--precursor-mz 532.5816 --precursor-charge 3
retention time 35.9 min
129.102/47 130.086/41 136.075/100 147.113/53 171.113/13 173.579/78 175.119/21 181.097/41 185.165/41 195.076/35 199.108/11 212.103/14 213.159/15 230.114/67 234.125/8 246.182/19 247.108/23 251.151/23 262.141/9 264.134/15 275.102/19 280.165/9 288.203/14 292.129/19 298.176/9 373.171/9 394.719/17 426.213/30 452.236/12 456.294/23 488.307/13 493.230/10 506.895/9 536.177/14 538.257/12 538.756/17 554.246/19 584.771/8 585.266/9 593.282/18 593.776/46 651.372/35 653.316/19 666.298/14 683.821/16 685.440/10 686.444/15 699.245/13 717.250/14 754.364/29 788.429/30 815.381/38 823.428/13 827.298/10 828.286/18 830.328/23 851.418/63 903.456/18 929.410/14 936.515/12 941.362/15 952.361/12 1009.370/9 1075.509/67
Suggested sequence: TQYQGDN[+0.9840]HYELVK - 99%
Molecular formula: C70H102N18O25; Monoisotopic mass: 1594.7264 Da; Precursor mass error: -2.1 ppm; Matched intensity: 41%; Bonds covered: 8 of 12; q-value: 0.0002; Protein's organism: Mus musculus; Residues whose order the peaks leave open: T1-Q2, Y3-Q4, G5-D6, E10-L11
Ion assignments: y1-H2O at 129.102; y1-NH3 at 130.086; imm. Y at 136.075; y1 at 147.113; b2-H2O at 212.103; b2 at 230.114; y2 at 246.182; y6(2+) at 394.719; y7(2+) at 452.236; y4 at 488.307; y9(2+) at 538.257; y10-H2O(2+) at 593.282; y10-NH3(2+) at 593.776; y5 at 651.372; y11(2+) at 683.821; y6 at 788.429; y7 at 903.456; y9 at 1075.509

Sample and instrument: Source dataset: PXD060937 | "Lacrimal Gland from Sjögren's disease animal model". The material is from Mus musculus. The sample: material: lacrimal gland; strain: NOR/LtJ (NOD-derived); health: Sjögren's disease model (dry eye); time: 38 weeks of age; extract: urea lysate, S-Trap tryptic digest. The proteins were cleaved with trypsin. The measurements used Orbitrap Fusion ETD as the mass spectrometer and HCD for fragmentation.